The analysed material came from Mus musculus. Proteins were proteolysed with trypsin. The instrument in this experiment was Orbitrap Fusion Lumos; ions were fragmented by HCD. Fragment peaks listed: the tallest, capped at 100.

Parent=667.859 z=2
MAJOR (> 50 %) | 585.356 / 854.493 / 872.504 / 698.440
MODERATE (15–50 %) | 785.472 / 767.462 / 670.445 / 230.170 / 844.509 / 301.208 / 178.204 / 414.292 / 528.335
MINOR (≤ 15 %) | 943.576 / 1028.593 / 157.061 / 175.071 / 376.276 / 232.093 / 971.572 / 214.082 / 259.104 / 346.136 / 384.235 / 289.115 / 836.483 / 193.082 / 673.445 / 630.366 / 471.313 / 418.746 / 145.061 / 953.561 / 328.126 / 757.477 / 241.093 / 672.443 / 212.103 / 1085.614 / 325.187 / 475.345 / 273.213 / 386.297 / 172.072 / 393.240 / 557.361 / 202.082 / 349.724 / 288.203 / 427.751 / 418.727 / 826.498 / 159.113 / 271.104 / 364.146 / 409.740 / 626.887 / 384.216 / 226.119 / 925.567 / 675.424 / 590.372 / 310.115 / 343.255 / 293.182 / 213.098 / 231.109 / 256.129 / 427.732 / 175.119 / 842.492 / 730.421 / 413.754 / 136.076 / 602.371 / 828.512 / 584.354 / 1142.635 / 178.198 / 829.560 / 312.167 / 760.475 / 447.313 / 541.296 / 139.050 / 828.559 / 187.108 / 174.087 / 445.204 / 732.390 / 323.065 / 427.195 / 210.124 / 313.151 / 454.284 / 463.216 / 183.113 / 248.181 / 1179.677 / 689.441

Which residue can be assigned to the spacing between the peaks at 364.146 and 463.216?
The residue mass of valine (V) is 99.068, which matches the gap of 99.070.

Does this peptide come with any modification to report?
Yes, as follows: a TMT 6/10/11-plex tag on the N-terminus.

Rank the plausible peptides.
1) [TMT6plex]-AIGGGLSSVGGGSS, 99%

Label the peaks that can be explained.
b5 = 585.356, b8-18 = 854.493, b8 = 872.504, b6 = 698.440, b7 = 785.472, b7-18 = 767.462, a6 = 670.445, whole tag = 230.170, a8 = 844.509, b1 = 301.208, b2 = 414.292, b4 = 528.335, a9 = 943.576, b10 = 1028.593, y2-18 = 175.071, y3-18 = 232.093, b9 = 971.572, internal GGGS = 259.104, y5-18 = 346.136, y4-18 = 289.115, y2 = 193.082, b3 = 471.313, internal GS = 145.061, b9-18 = 953.561, a7 = 757.477, b11 = 1085.614, a1 = 273.213, a2 = 386.297, internal GGG = 172.072, a5 = 557.361, internal GGS = 202.082, internal SV-28 = 159.113, y5 = 364.146, b12 = 1142.635, internal SV = 187.108, y6-18 = 445.204, y6 = 463.216